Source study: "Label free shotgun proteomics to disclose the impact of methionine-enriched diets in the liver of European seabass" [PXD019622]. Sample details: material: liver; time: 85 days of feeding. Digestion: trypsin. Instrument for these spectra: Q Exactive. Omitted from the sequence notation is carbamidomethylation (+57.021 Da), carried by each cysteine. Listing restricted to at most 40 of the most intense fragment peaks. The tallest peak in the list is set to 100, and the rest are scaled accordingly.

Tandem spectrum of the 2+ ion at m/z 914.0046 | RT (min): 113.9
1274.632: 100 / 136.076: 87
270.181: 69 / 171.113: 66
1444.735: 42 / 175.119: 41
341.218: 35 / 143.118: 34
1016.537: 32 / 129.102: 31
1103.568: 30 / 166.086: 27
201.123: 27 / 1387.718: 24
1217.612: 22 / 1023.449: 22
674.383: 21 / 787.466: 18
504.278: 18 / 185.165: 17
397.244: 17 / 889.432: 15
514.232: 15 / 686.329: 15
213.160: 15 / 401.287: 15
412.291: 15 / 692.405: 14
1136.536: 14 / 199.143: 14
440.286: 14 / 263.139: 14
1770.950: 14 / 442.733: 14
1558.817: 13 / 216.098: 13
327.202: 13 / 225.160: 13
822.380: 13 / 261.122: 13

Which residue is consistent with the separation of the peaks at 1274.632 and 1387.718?
Observed difference: 113.086. Matching residue: leucine or isoleucine (L/I). Residue mass: 113.084.

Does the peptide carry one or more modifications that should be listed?
No reportable modification.

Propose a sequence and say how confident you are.
1. AVVIGIGNSGGDIAVELSR - 99%

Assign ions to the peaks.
[(175.119, "y1"), (504.278, "y4"), (674.383, "y6"), (787.466, "y7"), (1016.537, "y10"), (1103.568, "y11"), (1217.612, "y12"), (1274.632, "y13"), (1387.718, "y14"), (1444.735, "y15"), (171.113, "b2"), (270.181, "b3"), (440.286, "b5"), (143.118, "a2"), (412.291, "a5"), (185.165, "internal VI-CO"), (199.143, "internal VV"), (201.123, "internal LS"), (213.160, "internal VI"), (341.218, "internal IGIG")]

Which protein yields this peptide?
Flavin-containing monooxygenase (LOC127350435, A0A8C4GG00), residues 188 to 206.